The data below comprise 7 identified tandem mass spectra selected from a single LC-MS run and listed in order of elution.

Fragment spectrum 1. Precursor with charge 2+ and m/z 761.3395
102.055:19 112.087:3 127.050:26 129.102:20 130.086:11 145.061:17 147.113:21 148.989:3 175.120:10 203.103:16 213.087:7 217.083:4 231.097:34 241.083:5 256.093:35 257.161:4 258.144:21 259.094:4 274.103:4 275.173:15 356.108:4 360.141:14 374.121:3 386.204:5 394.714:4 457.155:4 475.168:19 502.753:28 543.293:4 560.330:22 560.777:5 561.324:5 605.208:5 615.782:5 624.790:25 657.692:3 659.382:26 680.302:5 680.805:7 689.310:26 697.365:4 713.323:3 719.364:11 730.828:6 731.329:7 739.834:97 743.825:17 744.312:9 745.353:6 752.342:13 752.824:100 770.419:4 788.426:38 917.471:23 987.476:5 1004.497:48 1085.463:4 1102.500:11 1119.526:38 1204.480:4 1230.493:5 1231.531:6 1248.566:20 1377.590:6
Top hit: (+43.01)-TEEDSEEVREQK (99%)
Fragment ions:
- 147.113: y1
- 275.173: y2
- 659.382: y5
- 788.426: y6
- 394.714: y6++
- 917.471: y7
- 1004.497: y8
- 502.753: y8++
- 1119.526: y9
- 1248.566: y10
- 624.790: y10++
- 689.310: y11++
- 145.061: b1
- 274.103: b2
- 605.208: b5
- 129.102: y1-H2O
- 130.086: y1-NH3
- 257.161: y2-H2O
- 258.144: y2-NH3
- 386.204: y3-H2O
- 543.293: y4-NH3
- 770.419: y6-H2O
- 987.476: y8-NH3
- 1102.500: y9-NH3
- 1231.531: y10-NH3
- 615.782: y10-H2O++
- 680.302: y11-H2O++
- 680.805: y11-NH3++
- 256.093: b2-H2O
- 752.824: precursor-NH3++
- 217.083: internal SE
- 231.097: internal EE-CO
- 241.083: internal EE-H2O
- 259.094: internal EE
- 356.108: internal EED-H2O
- 374.121: internal EED
- 102.055: Imm-E
- 112.087: Imm-R-NH3

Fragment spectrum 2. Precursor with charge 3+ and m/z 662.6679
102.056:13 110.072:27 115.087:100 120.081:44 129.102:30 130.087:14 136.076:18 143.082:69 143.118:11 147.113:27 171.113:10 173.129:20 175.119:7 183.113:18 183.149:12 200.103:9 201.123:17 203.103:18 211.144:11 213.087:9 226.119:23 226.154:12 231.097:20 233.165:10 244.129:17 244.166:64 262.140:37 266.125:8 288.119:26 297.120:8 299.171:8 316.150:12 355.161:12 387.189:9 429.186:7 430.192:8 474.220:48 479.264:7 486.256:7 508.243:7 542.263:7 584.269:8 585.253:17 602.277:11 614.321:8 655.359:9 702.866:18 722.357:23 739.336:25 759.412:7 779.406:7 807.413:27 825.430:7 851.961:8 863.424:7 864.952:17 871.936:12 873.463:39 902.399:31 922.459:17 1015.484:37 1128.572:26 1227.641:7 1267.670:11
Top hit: (+43.01)-VTEGLTDVILYHQPDDK (99%)
Fragment ions:
- 147.113: y1
- 262.140: y2
- 474.220: y4
- 602.277: y5
- 739.336: y6
- 902.399: y7
- 1015.484: y8
- 508.243: y8++
- 1128.572: y9
- 1227.641: y10
- 614.321: y10++
- 722.357: y12++
- 807.413: y14++
- 871.936: y15++
- 922.459: y16++
- 143.082: b1
- 244.129: b2
- 430.192: b4
- 129.102: y1-H2O
- 130.087: y1-NH3
- 584.269: y5-H2O
- 585.253: y5-NH3
- 863.424: y15-NH3++
- 226.119: b2-H2O
- 355.161: b3-H2O
- 115.087: a1
- 143.118: internal GL-CO
- 171.113: internal GL
- 203.103: internal TE-CO
- 213.087: internal PD
- 231.097: internal TE
- 266.125: internal HQ
- 288.119: internal TEG
- 316.150: internal TDV
- 387.189: internal GLTD
- 429.186: internal YHQ
- 102.056: Imm-E
- 110.072: Imm-H
- 136.076: Imm-Y

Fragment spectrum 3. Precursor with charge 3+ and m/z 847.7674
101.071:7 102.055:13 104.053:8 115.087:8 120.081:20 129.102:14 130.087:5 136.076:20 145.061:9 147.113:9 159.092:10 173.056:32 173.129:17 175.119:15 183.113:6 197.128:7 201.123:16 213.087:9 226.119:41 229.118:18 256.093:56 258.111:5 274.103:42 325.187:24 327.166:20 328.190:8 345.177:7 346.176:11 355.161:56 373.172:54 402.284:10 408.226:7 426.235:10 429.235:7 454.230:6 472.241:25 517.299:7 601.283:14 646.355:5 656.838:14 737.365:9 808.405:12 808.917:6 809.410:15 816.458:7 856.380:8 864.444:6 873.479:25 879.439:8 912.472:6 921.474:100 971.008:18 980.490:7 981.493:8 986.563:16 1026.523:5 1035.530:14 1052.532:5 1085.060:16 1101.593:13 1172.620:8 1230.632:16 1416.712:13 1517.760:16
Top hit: (+43.01)-ETVVEVPQVTWEDIGGLEDVKR (99%)
Fragment ions:
- 175.119: y1
- 402.284: y3
- 646.355: y5
- 816.458: y7
- 873.479: y8
- 986.563: y9
- 1101.593: y10
- 1230.632: y11
- 1416.712: y12
- 1517.760: y13
- 808.917: y14++
- 921.474: y16++
- 971.008: y17++
- 1035.530: y18++
- 1085.060: y19++
- 173.056: b1
- 274.103: b2
- 373.172: b3
- 472.241: b4
- 601.283: b5
- 912.472: y16-H2O++
- 1026.523: y18-H2O++
- 256.093: b2-H2O
- 355.161: b3-H2O
- 454.230: b4-H2O
- 145.061: a1
- 345.177: a3
- 173.129: internal TV-CO
- 183.113: internal TV-H2O
- 197.128: internal VP
- 201.123: internal TV
- 226.119: internal PQ
- 229.118: internal VE
- 325.187: internal VPQ
- 426.235: internal PQVT
- 429.235: internal TVVE
- 101.071: Imm-Q
- 102.055: Imm-E
- 159.092: Imm-W

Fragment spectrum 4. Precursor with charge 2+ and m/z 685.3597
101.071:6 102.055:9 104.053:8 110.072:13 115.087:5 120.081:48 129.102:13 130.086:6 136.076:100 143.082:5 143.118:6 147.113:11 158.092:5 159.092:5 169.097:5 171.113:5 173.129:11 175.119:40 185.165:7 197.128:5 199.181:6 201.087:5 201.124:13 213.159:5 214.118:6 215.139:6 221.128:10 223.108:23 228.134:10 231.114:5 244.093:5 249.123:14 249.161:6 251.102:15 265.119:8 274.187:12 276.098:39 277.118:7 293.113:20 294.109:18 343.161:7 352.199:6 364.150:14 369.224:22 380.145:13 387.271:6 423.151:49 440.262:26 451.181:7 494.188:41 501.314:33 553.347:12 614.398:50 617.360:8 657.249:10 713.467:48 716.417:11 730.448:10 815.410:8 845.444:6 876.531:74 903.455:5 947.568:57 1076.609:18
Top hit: (+43.01)-SYEAYVLNIVR (99%)
Fragment ions:
- 175.119: y1
- 274.187: y2
- 387.271: y3
- 501.314: y4
- 614.398: y5
- 713.467: y6
- 876.531: y7
- 947.568: y8
- 1076.609: y9
- 294.109: b2
- 423.151: b3
- 494.188: b4
- 657.249: b5
- 158.092: y1-NH3
- 276.098: b2-H2O
- 185.165: internal VL-CO
- 201.087: internal EA
- 213.159: internal VL
- 228.134: internal LN
- 265.119: internal YE-CO
- 293.113: internal YE
- 364.150: internal YEA
- 102.055: Imm-E
- 136.076: Imm-Y

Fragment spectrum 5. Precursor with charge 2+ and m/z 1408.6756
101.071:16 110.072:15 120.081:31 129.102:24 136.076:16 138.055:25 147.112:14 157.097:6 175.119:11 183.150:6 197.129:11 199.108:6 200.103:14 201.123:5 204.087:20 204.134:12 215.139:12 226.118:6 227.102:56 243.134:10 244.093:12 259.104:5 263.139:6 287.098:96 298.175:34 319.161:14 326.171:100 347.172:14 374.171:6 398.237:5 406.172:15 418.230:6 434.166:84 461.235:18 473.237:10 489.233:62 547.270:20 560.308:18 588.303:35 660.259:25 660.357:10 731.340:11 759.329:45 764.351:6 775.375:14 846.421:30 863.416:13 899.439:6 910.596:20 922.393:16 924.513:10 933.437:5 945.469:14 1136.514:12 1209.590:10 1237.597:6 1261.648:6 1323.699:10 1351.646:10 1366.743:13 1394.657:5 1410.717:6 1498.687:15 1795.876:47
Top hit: (+43.01)-DQFPEVYVPTVFENYVADIEVDGK (99%)
Fragment ions:
- 147.112: y1
- 204.134: y2
- 319.161: y3
- 418.230: y4
- 547.270: y5
- 660.357: y6
- 775.375: y7
- 846.421: y8
- 1351.646: y12
- 1498.687: y13
- 1795.876: y16
- 287.098: b2
- 434.166: b3
- 660.259: b5
- 759.329: b6
- 922.393: b7
- 129.102: y1-H2O
- 259.104: a2
- 406.172: a3
- 731.340: a6
- 197.129: internal VP
- 199.108: internal PT
- 201.123: internal TV
- 215.139: internal IE-CO
- 227.102: internal PE
- 243.134: internal IE
- 244.093: internal EN
- 263.139: internal VY
- 298.175: internal VPT
- 326.171: internal PEV
- 374.171: internal FPE
- 461.235: internal YVPT
- 473.237: internal FPEV
- 489.233: internal PEVY
- 588.303: internal PEVYV
- 101.071: Imm-Q
- 120.081: Imm-F
- 136.076: Imm-Y

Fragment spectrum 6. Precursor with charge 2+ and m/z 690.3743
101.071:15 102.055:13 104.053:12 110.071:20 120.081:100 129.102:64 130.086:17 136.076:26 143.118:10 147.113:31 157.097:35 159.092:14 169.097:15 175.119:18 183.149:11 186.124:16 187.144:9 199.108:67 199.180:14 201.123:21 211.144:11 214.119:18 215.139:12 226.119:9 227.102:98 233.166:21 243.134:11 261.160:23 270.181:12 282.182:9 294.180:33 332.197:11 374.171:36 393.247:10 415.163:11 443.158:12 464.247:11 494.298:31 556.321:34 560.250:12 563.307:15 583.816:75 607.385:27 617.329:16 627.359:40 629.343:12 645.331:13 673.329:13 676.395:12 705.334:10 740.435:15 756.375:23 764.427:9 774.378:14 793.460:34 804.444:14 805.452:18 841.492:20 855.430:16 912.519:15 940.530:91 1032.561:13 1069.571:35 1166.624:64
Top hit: (+43.01)-GIPEFWLTVFK (99%)
Fragment ions:
- 147.113: y1
- 294.180: y2
- 393.247: y3
- 494.298: y4
- 607.385: y5
- 793.460: y6
- 940.530: y7
- 1069.571: y8
- 1166.624: y9
- 583.816: y9++
- 214.119: b2
- 129.102: y1-H2O
- 130.086: y1-NH3
- 186.124: a2
- 374.171: internal PEF
- 560.250: internal PEFW
- 774.378: internal PEFWLT
- 102.055: Imm-E
- 120.081: Imm-F
- 159.092: Imm-W

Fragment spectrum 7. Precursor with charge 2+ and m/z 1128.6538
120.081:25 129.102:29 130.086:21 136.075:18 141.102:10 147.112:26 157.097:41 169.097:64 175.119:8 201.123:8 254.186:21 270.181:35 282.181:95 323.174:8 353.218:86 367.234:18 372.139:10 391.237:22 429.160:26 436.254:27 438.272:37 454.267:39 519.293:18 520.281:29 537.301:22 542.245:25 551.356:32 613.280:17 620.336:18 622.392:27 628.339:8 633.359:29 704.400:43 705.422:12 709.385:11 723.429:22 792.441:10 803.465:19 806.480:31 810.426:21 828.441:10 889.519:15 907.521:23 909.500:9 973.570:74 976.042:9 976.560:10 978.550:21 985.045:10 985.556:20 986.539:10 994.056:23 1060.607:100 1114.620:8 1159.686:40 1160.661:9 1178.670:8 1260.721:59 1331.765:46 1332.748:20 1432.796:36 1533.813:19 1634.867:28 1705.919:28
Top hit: (+43.01)-IIPAIATTTATVSGLVALEMIK (99%)
Fragment ions:
- 147.112: y1
- 391.237: y3
- 520.281: y4
- 633.359: y5
- 704.400: y6
- 803.465: y7
- 973.570: y9
- 1060.607: y10
- 1159.686: y11
- 1260.721: y12
- 1331.765: y13
- 1432.796: y14
- 1705.919: y17
- 994.056: y20++
- 157.097: b1
- 270.181: b2
- 367.234: b3
- 438.272: b4
- 551.356: b5
- 622.392: b6
- 723.429: b7
- 130.086: y1-NH3
- 985.045: y20-H2O++
- 985.556: y20-NH3++
- 705.422: b7-H2O
- 806.480: b8-H2O
- 907.521: b9-H2O
- 978.550: b10-H2O
- 1178.670: b12-H2O
- 129.102: a1
- 141.102: internal PA-CO
- 169.097: internal PA
- 201.123: internal TV
- 282.181: internal IPA
- 353.218: internal PAIA
- 454.267: internal PAIAT

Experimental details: The biological source of the sample is Homo sapiens. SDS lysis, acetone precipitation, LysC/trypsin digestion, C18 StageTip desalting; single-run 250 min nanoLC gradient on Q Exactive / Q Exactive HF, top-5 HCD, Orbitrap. The proteins underwent trypsin digestion. The fragments were produced by HCD.